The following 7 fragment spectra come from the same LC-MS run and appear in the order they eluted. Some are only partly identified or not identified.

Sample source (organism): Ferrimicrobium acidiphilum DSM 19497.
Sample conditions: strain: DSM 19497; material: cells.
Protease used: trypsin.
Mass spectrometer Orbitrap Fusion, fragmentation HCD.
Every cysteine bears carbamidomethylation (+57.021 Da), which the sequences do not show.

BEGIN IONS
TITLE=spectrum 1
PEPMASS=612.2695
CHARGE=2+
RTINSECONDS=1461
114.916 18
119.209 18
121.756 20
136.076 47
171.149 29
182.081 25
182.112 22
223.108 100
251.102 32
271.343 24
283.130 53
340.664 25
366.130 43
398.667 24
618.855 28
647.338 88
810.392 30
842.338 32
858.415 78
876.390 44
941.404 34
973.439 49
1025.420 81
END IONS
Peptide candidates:
1) SYDPNGHAVTY (prob. 99%)
Peak identities: 136.076 [imm(Y)]; 182.081 [y1]; 223.108 [a2]; 251.102 [b2]; 283.130 [y2]; 366.130 [b3]; 842.338 [b8]; 858.415 [y8]; 941.404 [b9]; 973.439 [y9]; 1025.420 [b10-NH3]

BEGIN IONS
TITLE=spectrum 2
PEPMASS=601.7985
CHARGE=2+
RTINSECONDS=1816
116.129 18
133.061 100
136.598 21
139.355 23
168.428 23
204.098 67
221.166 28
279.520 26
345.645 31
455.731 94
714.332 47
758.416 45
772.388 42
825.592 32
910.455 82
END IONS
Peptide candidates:
1) TPEVASELTAAN (prob. 90%)
Peak identities: 133.061 [y1]; 204.098 [y2]; 714.332 [b7]; 910.455 [b9-H2O]

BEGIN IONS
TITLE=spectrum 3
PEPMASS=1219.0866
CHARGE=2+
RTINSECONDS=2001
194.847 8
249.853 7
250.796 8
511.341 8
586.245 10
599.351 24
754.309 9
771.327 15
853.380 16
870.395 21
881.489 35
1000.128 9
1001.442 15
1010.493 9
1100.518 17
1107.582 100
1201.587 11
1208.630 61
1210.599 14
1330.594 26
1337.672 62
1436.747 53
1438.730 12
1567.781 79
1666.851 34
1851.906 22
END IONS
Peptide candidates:
1) LQDNDGGAVMVETPEGPQPVEVR (prob. 90%)
Peak identities: 586.245 [b5]; 599.351 [y5]; 754.309 [b8-NH3]; 771.327 [b8]; 853.380 [b9-NH3]; 870.395 [b9]; 881.489 [y8]; 1001.442 [b10]; 1100.518 [b11]; 1107.582 [y10]; 1208.630 [y11]; 1330.594 [b13]; 1337.672 [y12]; 1436.747 [y13]; 1567.781 [y14]; 1666.851 [y15]; 1851.906 [y18]

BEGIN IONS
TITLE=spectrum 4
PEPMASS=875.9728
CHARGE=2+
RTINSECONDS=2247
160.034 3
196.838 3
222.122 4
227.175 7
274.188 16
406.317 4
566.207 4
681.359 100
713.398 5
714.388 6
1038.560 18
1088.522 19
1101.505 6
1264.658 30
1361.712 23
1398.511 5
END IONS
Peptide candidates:
1) ILYPPEPLNPIN[Deamidated]DVR (prob. 50%)
2) ILYPPEPLN[Deamidated]PINDVR (prob. 30%)
These differ only in where the modification sits.
Peak identities, taking the likeliest candidate: 227.175 [b2]; 274.188 [y2]; 681.359 [y12²⁺]; 713.398 [b6]; 714.388 [y6]; 1038.560 [y9]; 1264.658 [y11]; 1361.712 [y12]

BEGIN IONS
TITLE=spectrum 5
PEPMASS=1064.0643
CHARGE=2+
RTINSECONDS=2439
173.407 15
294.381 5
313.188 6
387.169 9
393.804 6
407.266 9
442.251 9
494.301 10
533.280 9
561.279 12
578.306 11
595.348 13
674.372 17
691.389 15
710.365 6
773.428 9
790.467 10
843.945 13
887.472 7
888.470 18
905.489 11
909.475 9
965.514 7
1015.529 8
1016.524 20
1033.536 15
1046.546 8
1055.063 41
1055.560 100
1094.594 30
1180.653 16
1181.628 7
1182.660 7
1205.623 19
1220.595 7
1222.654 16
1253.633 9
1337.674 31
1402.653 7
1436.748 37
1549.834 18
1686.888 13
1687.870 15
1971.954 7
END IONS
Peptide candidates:
1) QALQHLVDQPAW[Dioxidation]ITSFLK (prob. 85%)
Peak identities: 313.188 [b3]; 387.169 [int(PAW[Dioxidation])]; 407.266 [y3]; 494.301 [y4]; 561.279 [b5-NH3]; 578.306 [b5]; 595.348 [y5]; 674.372 [b6-NH3]; 691.389 [b6]; 710.365 [b12²⁺]; 773.428 [b7-NH3]; 790.467 [b7]; 843.945 [y14²⁺]; 887.472 [b8-H2O]; 888.470 [b8-NH3]; 905.489 [b8]; 909.475 [y7-NH3]; 1015.529 [b9-H2O]; 1016.524 [b9-NH3]; 1033.536 [b9]; 1055.063 [parent-H2O²⁺]; 1055.560 [parent-NH3²⁺]; 1094.594 [y9]; 1205.623 [y10-NH3]; 1222.654 [y10]; 1337.674 [y11]; 1436.748 [y12]; 1549.834 [y13]; 1686.888 [y14]

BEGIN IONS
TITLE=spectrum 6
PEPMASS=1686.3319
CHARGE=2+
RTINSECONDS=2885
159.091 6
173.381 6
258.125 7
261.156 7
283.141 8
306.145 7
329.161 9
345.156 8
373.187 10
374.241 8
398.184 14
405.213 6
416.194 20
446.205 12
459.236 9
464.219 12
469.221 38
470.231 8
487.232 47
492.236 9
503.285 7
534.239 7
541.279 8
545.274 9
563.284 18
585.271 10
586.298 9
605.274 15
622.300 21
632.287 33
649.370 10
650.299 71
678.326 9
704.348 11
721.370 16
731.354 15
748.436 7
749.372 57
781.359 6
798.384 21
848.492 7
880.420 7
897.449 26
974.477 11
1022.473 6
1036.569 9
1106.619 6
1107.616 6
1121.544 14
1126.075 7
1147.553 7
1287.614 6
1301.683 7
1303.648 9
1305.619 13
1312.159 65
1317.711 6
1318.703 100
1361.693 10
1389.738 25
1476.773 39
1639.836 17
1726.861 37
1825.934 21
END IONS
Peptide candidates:
1) SAWAAYVPGAFPDNVVSYSAPNASTVVFQ[Deamidated]LNK (prob. 50%)
Peak identities: 159.091 [imm(W)]; 258.125 [int(AW)]; 261.156 [y2]; 283.141 [int(APN)]; 306.145 [int(AAY)]; 329.161 [int(AWA)]; 345.156 [b3]; 373.187 [int(PGAF)]; 374.241 [y3]; 398.184 [b4-H2O]; 405.213 [int(AAYV)]; 416.194 [b4]; 459.236 [a5]; 469.221 [b5-H2O]; 487.232 [b5]; 503.285 [y4]; 585.271 [int(PGAFPD)]; 622.300 [a6]; 632.287 [b6-H2O]; 650.299 [b6]; 721.370 [a7]; 731.354 [b7-H2O]; 749.372 [b7]; 848.492 [y7]; 974.477 [b10]; 1036.569 [y9]; 1107.616 [y10]; 1121.544 [b11]; 1126.075 [y21²⁺]; 1301.683 [y12-NH3]; 1303.648 [y25-NH3²⁺]; 1312.159 [y25²⁺]; 1318.703 [y12]; 1361.693 [y26²⁺]; 1389.738 [y13]; 1476.773 [y14]; 1639.836 [y15]; 1726.861 [y16]; 1825.934 [y17]

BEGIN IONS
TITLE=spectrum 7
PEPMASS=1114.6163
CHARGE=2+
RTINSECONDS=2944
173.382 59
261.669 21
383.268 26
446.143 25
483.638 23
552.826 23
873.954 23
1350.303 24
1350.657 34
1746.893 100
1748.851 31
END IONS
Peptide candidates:
1) LAVVVPWISGAFLACPTSALR (prob. 60%)
Peak identities: 383.268 [b4]; 873.954 [y16²⁺]; 1350.657 [y13]; 1746.893 [y16]